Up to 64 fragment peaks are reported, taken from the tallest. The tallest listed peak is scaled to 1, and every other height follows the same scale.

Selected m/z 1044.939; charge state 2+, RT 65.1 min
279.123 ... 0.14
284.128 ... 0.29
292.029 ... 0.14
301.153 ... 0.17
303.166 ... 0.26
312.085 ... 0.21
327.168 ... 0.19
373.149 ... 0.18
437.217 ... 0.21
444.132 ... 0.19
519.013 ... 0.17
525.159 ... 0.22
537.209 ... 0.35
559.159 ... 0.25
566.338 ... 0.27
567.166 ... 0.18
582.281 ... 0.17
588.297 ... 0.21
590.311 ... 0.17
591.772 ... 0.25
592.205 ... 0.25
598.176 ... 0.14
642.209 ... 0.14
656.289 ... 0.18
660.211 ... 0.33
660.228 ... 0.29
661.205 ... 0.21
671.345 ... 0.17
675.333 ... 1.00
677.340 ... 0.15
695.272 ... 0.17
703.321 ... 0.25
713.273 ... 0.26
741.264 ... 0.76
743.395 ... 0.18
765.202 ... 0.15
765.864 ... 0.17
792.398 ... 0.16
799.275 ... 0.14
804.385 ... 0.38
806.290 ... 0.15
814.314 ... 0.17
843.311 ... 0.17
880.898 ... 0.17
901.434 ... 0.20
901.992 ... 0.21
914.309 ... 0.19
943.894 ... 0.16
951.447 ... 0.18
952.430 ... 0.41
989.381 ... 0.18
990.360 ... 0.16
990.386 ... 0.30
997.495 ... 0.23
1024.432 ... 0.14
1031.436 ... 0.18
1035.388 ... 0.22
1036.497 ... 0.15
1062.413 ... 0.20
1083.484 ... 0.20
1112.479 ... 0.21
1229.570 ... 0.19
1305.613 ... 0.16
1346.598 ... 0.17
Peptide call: (fo)-ADDGGDTVTFMFESPTQDK
Confidence: very weak
Measured neutral mass: 2087.863 Da
Interpreted peaks:
312.085: b3-H2O
327.168: int PTQ
444.132: b5
559.159: b6
588.297: y5
642.209: b7-H2O
660.211: b7
675.333: y6
741.264: b8-H2O
765.864: y13++
804.385: y7
951.447: y8
989.381: b10-H2O
1229.570: y10

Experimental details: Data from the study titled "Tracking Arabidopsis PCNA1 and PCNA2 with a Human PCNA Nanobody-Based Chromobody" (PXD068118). Organism(s): Arabidopsis thaliana. Conditions of this sample: material: flower buds; genotype: pPCNA1-PCNA1-TagRFP expressing; treatment: pull-down with RFP-Trap; extract: formaldehyde cross-linked RFP-Trap immunoprecipitate. The enzyme used for digestion was trypsin. The mass spectrometer was timsTOF Pro 2.